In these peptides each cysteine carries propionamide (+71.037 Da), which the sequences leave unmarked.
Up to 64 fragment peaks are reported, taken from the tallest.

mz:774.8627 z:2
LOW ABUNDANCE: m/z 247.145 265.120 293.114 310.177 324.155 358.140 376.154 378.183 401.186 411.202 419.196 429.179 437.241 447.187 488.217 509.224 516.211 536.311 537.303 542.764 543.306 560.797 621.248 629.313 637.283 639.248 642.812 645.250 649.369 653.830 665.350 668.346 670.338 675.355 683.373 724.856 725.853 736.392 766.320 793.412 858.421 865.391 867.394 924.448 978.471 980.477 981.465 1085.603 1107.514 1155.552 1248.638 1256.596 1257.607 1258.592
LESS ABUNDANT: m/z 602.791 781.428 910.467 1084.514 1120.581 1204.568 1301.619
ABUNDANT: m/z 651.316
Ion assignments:
| m/z | ion |
|---|---|
| 310.177 | y2 +YK |
| 537.303 | y4 +NI |
| 668.346 | y5 +M |
| 781.428 | y6 +L |
| 910.467 | y7 +E |
| 1084.514 | y8 +C |
| 542.764 | y8^2 |
| 1155.552 | y9 +A |
| 1256.596 | y10 +T |
| 293.114 | b2 +EY |
| 639.248 | b5 +TAC |
| 651.316 | y5-NH3 |
| 376.154 | b3-H2O |
| 447.187 | b4-H2O |
| 265.120 | a2 |
| 488.217 | internal ACEL |
| 1257.607 | y10 isotope |
Leading candidate: EYTACELMNIYK
Match probability: 0.99
Chemical formula: C68H105N15O22S2; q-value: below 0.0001; From protein: Phenylalanine--tRNA ligase beta subunit (FARSB, Q9NSD9); Residues: 191-202; Organism: Homo sapiens; Precursor neutral mass: 1547.711 Da
Probably mixed in: VFPPEIVEQMGCK, 2+, precursor 774.39. Ions: b2 247.145, y3 378.183, y4 509.224, y5 637.283, b6 683.373, y6 766.320, y7 865.391, y8 978.471, y9 1107.514, y10 1204.568, y11 1301.619

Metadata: The analysed material came from Homo sapiens. Conditions of this sample: material: cerebral cortex; clinical group: chronic traumatic encephalopathy; extract: sarkosyl-insoluble fraction. The peptides result from digestion with trypsin. Mass spectrometer used: timsTOF Pro.